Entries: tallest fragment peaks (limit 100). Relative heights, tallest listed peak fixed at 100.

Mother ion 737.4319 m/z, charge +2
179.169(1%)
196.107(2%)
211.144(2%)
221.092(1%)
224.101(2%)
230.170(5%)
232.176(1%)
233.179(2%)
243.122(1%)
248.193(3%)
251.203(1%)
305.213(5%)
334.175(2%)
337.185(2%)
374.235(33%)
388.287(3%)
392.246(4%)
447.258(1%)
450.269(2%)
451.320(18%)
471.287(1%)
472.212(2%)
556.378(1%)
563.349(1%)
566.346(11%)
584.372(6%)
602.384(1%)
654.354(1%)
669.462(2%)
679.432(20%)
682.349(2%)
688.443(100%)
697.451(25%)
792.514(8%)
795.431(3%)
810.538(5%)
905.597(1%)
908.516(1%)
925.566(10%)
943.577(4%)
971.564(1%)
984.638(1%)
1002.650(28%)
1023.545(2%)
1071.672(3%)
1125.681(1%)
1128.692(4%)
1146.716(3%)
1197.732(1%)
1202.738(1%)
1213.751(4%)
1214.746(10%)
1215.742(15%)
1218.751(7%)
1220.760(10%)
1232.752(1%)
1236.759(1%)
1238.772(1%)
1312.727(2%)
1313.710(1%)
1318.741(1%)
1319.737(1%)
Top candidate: [+304.2071]-S[+79.9663]PLIIDK[+304.2071] (high)
Error: -0.6 ppm | Intensity explained: 64% | Cleavages seen: 6 of 6 | Source protein: Probable JmjC domain-containing histone demethylation protein 2C (JMJD1C, Q15652) | Measured neutral mass: 1472.849 Da
Fragment ions:
- 211.144: internal PL
- 305.213: whole tag
- 451.320: y1
- 471.287: b2-H3PO4
- 472.212: b1
- 566.346: y2
- 584.372: b3-H3PO4
- 654.354: a3
- 679.432: y3
- 682.349: b3
- 688.443: precursor-H3PO4++
- 697.451: b4-H3PO4
- 792.514: y4
- 795.431: b4
- 810.538: b5-H3PO4
- 905.597: y5
- 908.516: b5
- 925.566: b6-H3PO4
- 984.638: y6-H2O
- 1002.650: y6
- 1023.545: b6

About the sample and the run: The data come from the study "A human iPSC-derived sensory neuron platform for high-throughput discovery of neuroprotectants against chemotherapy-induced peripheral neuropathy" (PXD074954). The origin of the sample is Homo sapiens. Sample conditions: run type: fraction series; extract: Fe-NTA phosphopeptide enrichment; fraction: 13. The protease used was trypsin. MS instrument: Orbitrap Ascend | fragmentation: HCD.